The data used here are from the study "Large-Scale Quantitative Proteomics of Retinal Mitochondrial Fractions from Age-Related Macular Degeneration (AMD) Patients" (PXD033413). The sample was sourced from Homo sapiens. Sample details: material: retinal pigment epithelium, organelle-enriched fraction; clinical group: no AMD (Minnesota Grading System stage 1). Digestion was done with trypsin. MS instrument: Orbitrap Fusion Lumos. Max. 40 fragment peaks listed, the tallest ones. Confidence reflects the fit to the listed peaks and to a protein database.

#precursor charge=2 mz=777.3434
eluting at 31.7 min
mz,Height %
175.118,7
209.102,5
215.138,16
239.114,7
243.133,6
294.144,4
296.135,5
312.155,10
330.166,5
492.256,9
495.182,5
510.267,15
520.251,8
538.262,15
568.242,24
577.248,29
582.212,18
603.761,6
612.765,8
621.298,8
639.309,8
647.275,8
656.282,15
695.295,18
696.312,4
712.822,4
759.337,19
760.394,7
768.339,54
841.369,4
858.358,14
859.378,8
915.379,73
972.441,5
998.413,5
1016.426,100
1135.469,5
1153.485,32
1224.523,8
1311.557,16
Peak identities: 1016.426 is y8; 915.379 is y7; 768.339 is parent-H2O²⁺; 1153.485 is y9; 577.248 is y9²⁺; 568.242 is y9-H2O²⁺; 695.295 is y5; 582.212 is y4; 1311.557 is y11; 215.138 is a2; 538.262 is b5; 656.282 is y11²⁺; 510.267 is a5; 858.358 is y6; 312.155 is b3-H2O; 639.309 is b6; 647.275 is y11-H2O²⁺; 520.251 is b5-H2O; 621.298 is b6-H2O; 612.765 is y10²⁺; 1224.523 is y10; 175.118 is y1; 239.114 is internal HT; 603.761 is y10-H2O²⁺; 243.133 is b2; 296.135 is internal SAH; 330.166 is b3; 209.102 is internal AH; 998.413 is y8-H2O; 1135.469 is y9-H2O; 495.182 is y3; 712.822 is y12²⁺
Peptide matches:
* ELSAHTGYLSC[Carbamidomethyl]C[Carbamidomethyl]R (confidence 0.99)
Modified residues: carbamidomethylation on C11 and carbamidomethylation on C12; Mass error: -2.6 ppm; Matched intensity: 90%; Backbone bonds with an ion: 11 of 12; Source protein: Guanine nucleotide-binding protein G(I)/G(S)/G(T) subunit beta-3 (GNB3, P16520); Position in protein: 138-150; Species: Homo sapiens; Order not fixed by the main ion series: none